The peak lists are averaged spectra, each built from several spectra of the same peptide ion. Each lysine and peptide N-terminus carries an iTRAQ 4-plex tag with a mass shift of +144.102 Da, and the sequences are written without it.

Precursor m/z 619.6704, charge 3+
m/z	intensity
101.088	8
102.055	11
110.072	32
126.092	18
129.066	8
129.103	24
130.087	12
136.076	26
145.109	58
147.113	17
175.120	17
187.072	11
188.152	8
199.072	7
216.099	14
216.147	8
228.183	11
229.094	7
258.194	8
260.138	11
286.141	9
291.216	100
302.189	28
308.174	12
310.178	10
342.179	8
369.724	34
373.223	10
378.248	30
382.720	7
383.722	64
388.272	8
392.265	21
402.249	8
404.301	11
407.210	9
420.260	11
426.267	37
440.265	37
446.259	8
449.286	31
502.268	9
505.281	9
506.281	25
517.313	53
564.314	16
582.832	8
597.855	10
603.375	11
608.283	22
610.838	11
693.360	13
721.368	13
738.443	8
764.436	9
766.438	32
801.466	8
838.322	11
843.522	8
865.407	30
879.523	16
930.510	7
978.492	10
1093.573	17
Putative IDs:
#1 KGEYIIGDEDASK - 0.99
Modifications: only the fixed ones; Chemical formula: C73[13C]9H133N18[15N]3O27; Intensity explained: 46%; Cleavages seen: 9 of 12
Peak identities:
  291.216 y1
  383.722 b4++
  145.109 whole tag
  440.265 b5++
  766.438 b4
  449.286 y3
  378.248 y2
  865.407 y7
  302.189 b3++
  136.076 imm. Y
  564.314 y4
  879.523 b5
  693.360 y5
  603.375 b3
  102.055 imm. E
  978.492 y8
  286.141 int IGD
  582.832 b8++
  738.443 a4

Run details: The specimen is from Plasmodium falciparum. Fragmentation method: HCD.